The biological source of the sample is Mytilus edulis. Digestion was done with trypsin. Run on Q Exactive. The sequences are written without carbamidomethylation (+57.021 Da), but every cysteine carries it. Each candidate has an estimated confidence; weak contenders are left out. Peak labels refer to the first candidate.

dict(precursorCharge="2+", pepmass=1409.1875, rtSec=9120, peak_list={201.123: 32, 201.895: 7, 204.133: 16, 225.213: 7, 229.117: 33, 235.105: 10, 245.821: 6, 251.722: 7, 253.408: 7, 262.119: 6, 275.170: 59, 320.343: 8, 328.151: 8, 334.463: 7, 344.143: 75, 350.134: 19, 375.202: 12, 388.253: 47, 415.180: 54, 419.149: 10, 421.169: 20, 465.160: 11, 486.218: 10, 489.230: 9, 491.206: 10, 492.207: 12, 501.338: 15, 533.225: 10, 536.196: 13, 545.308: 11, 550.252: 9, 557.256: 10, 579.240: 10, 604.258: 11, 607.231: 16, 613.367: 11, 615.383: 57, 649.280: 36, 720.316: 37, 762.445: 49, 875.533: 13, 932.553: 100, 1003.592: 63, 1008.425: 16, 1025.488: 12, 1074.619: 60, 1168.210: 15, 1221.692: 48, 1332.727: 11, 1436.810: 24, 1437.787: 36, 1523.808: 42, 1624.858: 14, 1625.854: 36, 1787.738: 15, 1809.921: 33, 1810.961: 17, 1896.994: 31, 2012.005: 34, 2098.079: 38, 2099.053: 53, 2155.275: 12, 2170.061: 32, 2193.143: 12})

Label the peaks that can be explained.
* 932.553 = y9
* 344.143 = b3
* 1003.592 = y10
* 1074.619 = y11
* 275.170 = y3
* 615.383 = y6
* 415.180 = b4
* 762.445 = y7
* 1221.692 = y12
* 388.253 = y4
* 1523.808 = y15
* 720.316 = b7
* 649.280 = b6
* 229.117 = b2
* 1809.921 = y18
* 201.123 = a2
* 1896.994 = y19
* 421.169 = int(DAYA)
* 350.134 = int(DAY)
* 1008.425 = b10
* 204.133 = y2
* 501.338 = y5
* 1624.858 = y16
* 875.533 = y8
* 375.202 = int(LFN)
* 1332.727 = y13-NH3
* 235.105 = int(AY)
* 262.119 = int(FN)

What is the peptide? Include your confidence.
DIDAYAASNSGQTSSQFAAGLFNLLAGK (prob. 0.99)

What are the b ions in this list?
b2, b3, b4, b6, b7 and b10.